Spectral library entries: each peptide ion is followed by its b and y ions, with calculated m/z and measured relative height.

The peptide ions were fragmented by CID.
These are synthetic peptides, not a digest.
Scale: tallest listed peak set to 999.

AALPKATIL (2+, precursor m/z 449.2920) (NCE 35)
132.10 50 y1
143.08 31 b2
241.16 1 b5(2+)
245.19 32 y2
256.17 329 b3
273.19 1 y5(2+)
321.71 48 y6(2+)
327.20 6 b7(2+)
346.23 8 y3
353.22 10 b4
378.25 599 y7(2+)
383.74 101 b8(2+)
413.77 16 y8(2+)
417.27 15 y4
481.31 3 b5
545.37 11 y5
552.35 13 b6
642.42 999 y6
653.40 73 b7
755.50 109 y7
766.48 421 b8
826.54 3 y8

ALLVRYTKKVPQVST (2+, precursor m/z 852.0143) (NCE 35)
298.21 9 b3
397.28 6 b4
409.25 3 b7(2+)
434.22 11 y4
443.77 2 y8(2+)
473.30 2 b8(2+)
494.30 4 y9(2+)
531.28 355 y5
537.35 7 b9(2+)
553.38 36 b5
586.88 29 b10(2+)
630.35 105 y6
635.41 55 b11(2+)
653.88 8 y11(2+)
699.43 148 b12(2+)
703.41 26 y12(2+)
716.45 24 b6
748.97 532 b13(2+)
758.44 93 y7
792.49 236 b14(2+)
816.50 52 y14(2+)
817.49 68 b7
886.54 24 y8
945.59 175 b8
987.58 10 y9
1073.68 280 b9
1150.65 15 y10
1172.75 999 b10
1269.80 11 b11
1306.75 12 y11
1397.86 2 b12
1405.82 3 y12

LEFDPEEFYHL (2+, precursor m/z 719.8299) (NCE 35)
243.13 324 b2
269.16 53 y2
390.20 69 b3
432.22 54 y3
467.72 323 y7(2+)
505.23 330 b4
525.23 17 y8(2+)
579.29 193 y4
598.77 180 y9(2+)
602.28 12 b5
654.28 102 b10(2+)
663.29 47 y10(2+)
708.34 60 y5
731.32 24 b6
837.38 34 y6
860.37 129 b7
934.43 999 y7
1007.44 53 b8
1049.46 329 y8
1170.50 58 b9
1196.53 784 y9
1307.56 8 b10
1325.57 19 y10

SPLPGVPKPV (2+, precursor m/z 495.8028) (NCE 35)
185.09 64 b2
215.14 94 y2
270.18 6 y5(2+)
298.18 315 b3
343.23 10 y3
347.22 201 y7(2+)
388.74 3 b8(2+)
395.23 30 b4
403.76 441 y8(2+)
437.26 23 b9(2+)
440.29 180 y4
452.25 31 b5
452.29 31 y9(2+)
539.36 13 y5
551.32 141 b6
596.38 73 y6
648.37 8 b7
693.43 999 y7
776.47 57 b8
806.51 50 y8
873.52 3 b9
903.57 1 y9

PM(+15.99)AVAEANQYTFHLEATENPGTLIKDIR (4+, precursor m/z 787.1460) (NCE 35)
245.10 115 b2
253.17 15 y6(3+)
266.17 1 y4(2+)
286.85 7 y7(3+)
288.20 999 y2
305.86 1 y8(3+)
316.13 94 b3
338.21 4 y9(3+)
376.22 3 y10(3+)
379.25 11 y6(2+)
403.23 65 y3
415.20 183 b4
419.24 4 y11(3+)
458.28 40 y8(2+)
476.60 8 y13(3+)
486.24 68 b5
506.81 117 y9(2+)
519.61 16 y14(3+)
531.32 81 y4
557.31 16 y15(3+)
563.83 73 y10(2+)
603.00 77 y16(3+)
615.28 110 b6
628.35 87 y11(2+)
644.41 131 y5
652.02 36 y17(3+)
678.88 82 y12(2+)
685.70 26 y18(3+)
686.32 122 b7
714.40 192 y13(2+)
738.83 282 b13(2+)
740.05 81 y19(3+)
757.49 184 y6
778.92 298 y14(2+)
782.74 1 y20(3+)
795.37 67 b14(2+)
800.36 35 b8
835.46 288 y15(2+)
858.54 55 y7
859.90 120 b15(2+)
895.41 97 b16(2+)
903.99 244 y16(2+)
915.56 71 y8
928.42 90 b9
967.83 665 y26(3+)
977.52 163 y17(2+)
1010.46 148 b18(2+)
1012.61 182 y9
1016.84 109 y27(3+)
1091.48 42 b10
1116.01 8 b20(2+)
1126.66 42 y10
1144.52 21 b21(2+)
1173.61 54 y20(2+)
1192.53 28 b11
1195.04 25 b22(2+)
1251.58 41 b23(2+)
1255.70 15 y11
1308.13 317 b24(2+)
1330.67 48 y23(2+)
1339.60 29 b12
1356.75 7 y12
1366.19 38 y24(2+)
1372.17 12 b25(2+)
1427.79 6 y13
1476.66 17 b13
1556.83 5 y14
1669.91 1 y15
1890.87 5 b17

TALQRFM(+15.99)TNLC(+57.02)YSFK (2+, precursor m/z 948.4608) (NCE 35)
286.18 13 b3
294.18 141 y2
381.21 547 y3
414.23 66 b4
432.72 21 b7(2+)
483.25 29 b8(2+)
540.27 129 b9(2+)
544.28 474 y4
570.34 528 b5
590.26 71 y9(2+)
663.80 39 y10(2+)
676.83 68 b11(2+)
704.31 976 y5
717.40 327 b6
741.85 205 y11(2+)
758.36 106 b12(2+)
801.87 266 b13(2+)
805.88 134 y12(2+)
817.39 453 y6
862.42 311 y13(2+)
864.44 528 b7
875.41 147 b14(2+)
897.94 293 y14(2+)
931.43 999 y7
965.49 138 b8
1032.48 422 y8
1079.53 395 b9
1179.52 197 y9
1192.61 919 b10
1326.59 215 y10
1352.64 586 b11
1482.69 65 y11
1515.71 534 b12
1602.74 327 b13
1610.75 17 y12
1749.81 205 b14

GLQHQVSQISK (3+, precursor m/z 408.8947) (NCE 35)
147.11 9 y1
171.11 180 b2
174.12 1 y3(2+)
234.14 22 y2
238.15 6 y4(2+)
281.66 29 y5(2+)
282.65 11 b5(2+)
299.17 13 b3
331.20 13 y6(2+)
332.18 111 b6(2+)
347.23 47 y3
375.70 71 b7(2+)
395.23 7 y7(2+)
436.23 11 b4
439.73 23 b8(2+)
463.76 155 y8(2+)
475.29 70 y4
496.27 24 b9(2+)
527.79 999 y9(2+)
539.79 18 b10(2+)
562.32 252 y5
564.29 21 b5
584.33 2 y10(2+)
661.39 14 y6
663.36 21 b6
750.39 3 b7
789.45 13 y7
878.45 3 b8

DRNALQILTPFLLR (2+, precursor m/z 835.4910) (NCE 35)
272.14 6 b2
288.20 2 y2
386.18 5 b3
401.29 4 y3
406.22 1 b7(2+)
430.27 1 y7(2+)
457.22 7 b4
513.29 2 b9(2+)
548.36 3 y4
570.30 10 b5
607.39 1 y10(2+)
635.35 5 b11(2+)
645.41 55 y5
691.89 3 b12(2+)
698.36 19 b6
699.93 9 y12(2+)
746.46 45 y6
748.44 3 b13(2+)
777.98 999 y13(2+)
811.44 21 b7
859.54 63 y7
924.53 36 b8
972.62 54 y8
1025.57 61 b9
1100.68 56 y9
1122.63 1 b10
1213.77 28 y10
1269.69 16 b11
1284.80 26 y11
1382.78 23 b12
1398.85 41 y12
1495.86 45 b13

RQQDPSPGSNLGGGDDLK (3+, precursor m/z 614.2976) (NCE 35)
188.12 2 y3(2+)
207.12 5 b3(2+)
260.20 46 y2
274.14 20 y5(2+)
285.17 22 b2
313.16 22 b5(2+)
331.16 13 y7(2+)
356.67 94 b6(2+)
375.22 35 y3
387.70 28 y8(2+)
405.20 11 b7(2+)
413.23 35 b3
433.71 31 b8(2+)
444.72 48 y9(2+)
477.23 99 b9(2+)
488.24 35 y10(2+)
490.25 31 y4
516.75 15 y11(2+)
528.25 196 b4
534.25 172 b10(2+)
547.27 100 y5
565.28 774 y12(2+)
590.79 999 b11(2+)
604.29 352 y6
608.79 4 y13(2+)
625.31 18 b5
647.81 45 b13(2+)
657.32 131 y14(2+)
661.32 935 y7
676.32 40 b14(2+)
712.34 558 b6
714.83 72 y15(2+)
733.83 62 b15(2+)
774.40 137 y8
778.86 16 y16(2+)
791.35 87 b16(2+)
809.39 35 b7
847.89 126 b17(2+)
866.41 27 b8
888.44 42 y9
953.44 28 b9
975.47 22 y10
1032.50 23 y11
1067.49 15 b10
1129.55 60 y12
1216.58 5 y13
1313.63 2 y14

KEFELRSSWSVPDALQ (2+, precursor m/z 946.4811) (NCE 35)
331.20 9 y3
405.21 3 b3
446.22 4 y4
489.26 5 b8(2+)
534.26 16 b4
543.28 570 y5
582.30 7 b9(2+)
623.31 2 y11(2+)
625.81 5 b10(2+)
642.35 48 y6
647.34 14 b5
675.35 47 b11(2+)
679.86 6 y12(2+)
723.87 19 b12(2+)
729.38 26 y7
744.38 10 y13(2+)
803.44 65 b6
816.90 114 b14(2+)
817.91 121 y14(2+)
873.45 679 b15(2+)
882.43 27 y15(2+)
890.47 26 b7
915.46 44 y8
977.51 32 b8
1002.49 5 y9
1089.52 11 y10
1163.58 118 b9
1245.62 29 y11
1250.62 52 b10
1349.68 999 b11
1358.71 39 y12
1446.74 7 b12
1487.75 10 y13
1561.76 39 b13
1632.80 19 b14
1634.82 23 y14
1745.89 23 b15
1763.86 11 y15